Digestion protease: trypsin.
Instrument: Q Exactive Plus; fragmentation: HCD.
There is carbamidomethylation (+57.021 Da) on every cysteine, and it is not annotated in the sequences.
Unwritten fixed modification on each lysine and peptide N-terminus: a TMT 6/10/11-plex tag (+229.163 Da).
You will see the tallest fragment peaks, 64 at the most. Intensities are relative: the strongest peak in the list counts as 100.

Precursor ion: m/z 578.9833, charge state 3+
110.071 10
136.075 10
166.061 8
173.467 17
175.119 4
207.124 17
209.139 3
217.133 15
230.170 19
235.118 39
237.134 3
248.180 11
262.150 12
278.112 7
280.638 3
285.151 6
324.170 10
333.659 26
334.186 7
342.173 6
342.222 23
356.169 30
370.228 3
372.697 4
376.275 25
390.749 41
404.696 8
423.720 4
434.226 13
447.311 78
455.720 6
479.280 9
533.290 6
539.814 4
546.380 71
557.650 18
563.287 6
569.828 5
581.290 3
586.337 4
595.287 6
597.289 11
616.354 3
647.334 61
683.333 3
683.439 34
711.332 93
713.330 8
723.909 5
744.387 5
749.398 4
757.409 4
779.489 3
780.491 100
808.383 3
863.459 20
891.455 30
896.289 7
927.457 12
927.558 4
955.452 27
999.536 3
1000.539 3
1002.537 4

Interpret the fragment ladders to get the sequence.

The precursor, m/z 578.9833 with charge state 3+, has neutral mass 1733.928 Da.

From a start of water plus a proton (19.018), the y ions read from the C-terminal end:
y1 376.275: +357.257 = K(+229.16)
y2 447.311: +71.036 = A
y3 546.380: +99.069 = V
y4 683.439: +137.059 = H
y5 780.491: +97.052 = P
y6 927.558: +147.067 = F
From the final y ion to the full peptide (MH+): 807.38 = a gap that this step does not resolve

b series, N-terminal end first, starting from the mass of a proton (1.007):
b2 434.226: +433.219 = a gap that could be G + M(+15.99), after taking off the terminal +229.16
b3 597.289: +163.063 = Y
b4 711.332: +114.043 = N
b5 808.383: +97.051 = P
b6 955.452: +147.069 = F

What the steps support is {433.219}YNPFPHVAK; they leave the rest open.

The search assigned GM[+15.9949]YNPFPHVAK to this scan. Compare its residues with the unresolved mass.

[+229.1629]-GM[+15.9949] accounts for the 433.219 gap (calc. 433.220).
Peptide mass: 1733.933 Da (calculated).

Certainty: firm, 99%
Fragment matches: immonium H at 110.071; immonium Y at 136.075; int PH-28 at 207.124; int HV-28 at 209.139; intact tag at 230.170; int PH at 235.118; int HV at 237.134; int YN at 278.112; int PHV at 334.186; y4^2 at 342.222; b2-64 at 370.228; y1 at 376.275; y5^2 at 390.749; b2 at 434.226; y2 at 447.311; b3-64 at 533.290; y3 at 546.380; parent-64^3 at 557.650; y8^2 at 569.828; b8^2 at 595.287; b3 at 597.289; b4-64 at 647.334; a4 at 683.333; y4 at 683.439; b4 at 711.332; b5-64 at 744.387; y5 at 780.491; b5 at 808.383; b6-64 at 891.455; a6 at 927.457; y6 at 927.558; b6 at 955.452